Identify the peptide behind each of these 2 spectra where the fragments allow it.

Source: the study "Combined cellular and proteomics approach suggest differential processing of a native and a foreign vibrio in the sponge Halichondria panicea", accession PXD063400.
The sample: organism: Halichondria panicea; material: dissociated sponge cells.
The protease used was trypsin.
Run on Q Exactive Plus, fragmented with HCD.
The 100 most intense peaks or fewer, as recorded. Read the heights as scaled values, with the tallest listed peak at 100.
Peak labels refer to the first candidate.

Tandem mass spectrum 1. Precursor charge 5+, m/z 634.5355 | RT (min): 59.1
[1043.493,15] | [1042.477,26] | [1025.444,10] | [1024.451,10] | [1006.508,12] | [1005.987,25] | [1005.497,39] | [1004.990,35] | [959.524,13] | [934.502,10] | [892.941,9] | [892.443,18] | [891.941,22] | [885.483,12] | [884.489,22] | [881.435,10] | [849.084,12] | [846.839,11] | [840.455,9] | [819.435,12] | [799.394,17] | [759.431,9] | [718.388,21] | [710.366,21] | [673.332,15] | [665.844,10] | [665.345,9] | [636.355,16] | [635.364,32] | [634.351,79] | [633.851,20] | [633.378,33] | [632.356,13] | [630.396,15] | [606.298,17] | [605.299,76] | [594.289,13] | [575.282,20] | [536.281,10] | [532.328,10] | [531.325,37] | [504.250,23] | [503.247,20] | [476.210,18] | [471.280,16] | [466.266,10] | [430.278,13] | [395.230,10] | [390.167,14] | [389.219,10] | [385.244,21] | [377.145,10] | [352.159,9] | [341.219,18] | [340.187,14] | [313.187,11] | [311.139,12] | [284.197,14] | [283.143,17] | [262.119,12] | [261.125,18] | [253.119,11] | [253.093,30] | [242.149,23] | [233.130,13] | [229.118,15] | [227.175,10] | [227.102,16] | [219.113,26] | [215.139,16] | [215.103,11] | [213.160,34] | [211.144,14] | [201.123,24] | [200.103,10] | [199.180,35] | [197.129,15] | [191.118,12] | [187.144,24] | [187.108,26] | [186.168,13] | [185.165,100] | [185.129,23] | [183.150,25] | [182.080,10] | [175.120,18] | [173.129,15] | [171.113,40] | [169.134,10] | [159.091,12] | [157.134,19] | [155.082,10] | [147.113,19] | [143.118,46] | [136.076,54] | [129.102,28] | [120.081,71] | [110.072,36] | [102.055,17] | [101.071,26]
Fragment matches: nothing assigned
Best hit: not identified
Precursor neutral mass: 3167.641 Da

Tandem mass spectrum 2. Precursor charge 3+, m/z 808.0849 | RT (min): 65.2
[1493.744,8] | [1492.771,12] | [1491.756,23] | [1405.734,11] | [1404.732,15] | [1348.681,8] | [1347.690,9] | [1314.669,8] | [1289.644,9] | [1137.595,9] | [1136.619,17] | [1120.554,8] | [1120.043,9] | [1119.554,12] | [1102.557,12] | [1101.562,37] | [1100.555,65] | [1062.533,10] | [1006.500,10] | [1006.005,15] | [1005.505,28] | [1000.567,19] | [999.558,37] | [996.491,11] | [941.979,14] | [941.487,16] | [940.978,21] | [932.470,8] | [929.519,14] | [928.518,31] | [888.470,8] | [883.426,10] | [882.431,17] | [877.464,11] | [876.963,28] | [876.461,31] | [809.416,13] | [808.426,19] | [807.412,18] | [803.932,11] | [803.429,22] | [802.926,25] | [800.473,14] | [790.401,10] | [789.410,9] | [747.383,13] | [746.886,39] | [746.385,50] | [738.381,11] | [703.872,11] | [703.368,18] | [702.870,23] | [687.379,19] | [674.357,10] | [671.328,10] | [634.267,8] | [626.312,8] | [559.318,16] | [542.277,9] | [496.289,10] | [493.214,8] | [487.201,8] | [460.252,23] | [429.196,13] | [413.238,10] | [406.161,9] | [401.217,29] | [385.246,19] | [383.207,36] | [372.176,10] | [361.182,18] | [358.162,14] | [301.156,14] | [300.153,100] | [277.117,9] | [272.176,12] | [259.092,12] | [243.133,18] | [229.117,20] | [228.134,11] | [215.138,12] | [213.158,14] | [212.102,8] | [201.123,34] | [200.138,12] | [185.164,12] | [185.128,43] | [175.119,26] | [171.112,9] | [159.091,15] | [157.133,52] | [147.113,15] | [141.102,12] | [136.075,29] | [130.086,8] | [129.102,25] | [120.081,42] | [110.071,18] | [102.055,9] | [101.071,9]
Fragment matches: nothing assigned
Best hit: no reliable match
Precursor neutral mass: 2421.233 Da